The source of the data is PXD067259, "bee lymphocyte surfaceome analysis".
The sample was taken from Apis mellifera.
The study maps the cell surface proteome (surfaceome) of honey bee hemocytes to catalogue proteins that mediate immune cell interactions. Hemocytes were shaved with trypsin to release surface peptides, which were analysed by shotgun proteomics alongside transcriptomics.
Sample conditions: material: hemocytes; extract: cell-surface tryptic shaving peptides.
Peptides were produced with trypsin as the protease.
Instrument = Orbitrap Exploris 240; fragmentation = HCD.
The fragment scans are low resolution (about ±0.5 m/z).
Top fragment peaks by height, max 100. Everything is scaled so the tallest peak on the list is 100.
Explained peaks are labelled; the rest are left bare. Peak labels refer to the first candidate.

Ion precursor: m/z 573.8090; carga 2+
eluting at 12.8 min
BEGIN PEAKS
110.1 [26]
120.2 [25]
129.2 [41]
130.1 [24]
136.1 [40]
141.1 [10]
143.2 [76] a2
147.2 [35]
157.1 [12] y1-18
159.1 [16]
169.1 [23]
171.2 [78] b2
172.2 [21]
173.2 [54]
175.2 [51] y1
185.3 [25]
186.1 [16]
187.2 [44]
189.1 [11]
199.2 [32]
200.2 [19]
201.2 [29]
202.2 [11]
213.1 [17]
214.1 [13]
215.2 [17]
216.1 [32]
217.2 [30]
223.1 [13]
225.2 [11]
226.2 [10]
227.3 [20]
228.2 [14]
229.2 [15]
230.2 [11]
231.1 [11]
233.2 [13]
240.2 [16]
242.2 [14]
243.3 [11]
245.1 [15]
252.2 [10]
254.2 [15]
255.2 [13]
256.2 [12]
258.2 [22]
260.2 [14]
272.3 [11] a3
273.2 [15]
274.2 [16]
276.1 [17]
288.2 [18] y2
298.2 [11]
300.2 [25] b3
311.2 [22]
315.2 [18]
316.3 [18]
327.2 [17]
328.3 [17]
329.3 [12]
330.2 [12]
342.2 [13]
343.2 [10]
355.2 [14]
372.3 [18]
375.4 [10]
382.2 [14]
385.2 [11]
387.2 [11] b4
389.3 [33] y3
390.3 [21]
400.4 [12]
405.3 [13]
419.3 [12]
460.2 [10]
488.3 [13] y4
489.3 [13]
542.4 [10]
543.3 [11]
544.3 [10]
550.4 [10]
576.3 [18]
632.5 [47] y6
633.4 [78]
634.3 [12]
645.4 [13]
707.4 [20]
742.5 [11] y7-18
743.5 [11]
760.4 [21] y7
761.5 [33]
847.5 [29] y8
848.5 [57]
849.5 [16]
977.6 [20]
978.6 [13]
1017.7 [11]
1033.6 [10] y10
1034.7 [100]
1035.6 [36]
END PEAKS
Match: IGESQGSVTLR (confidence 0.99)
Modifications: none | Elemental formula: C47H83N15O18 | Calculated monoisotopic mass: 1145.6041 Da | Precursor error: -0.5 ppm | Intensity explained: 21% | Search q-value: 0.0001 | Residues the ladder does not order: G6-S7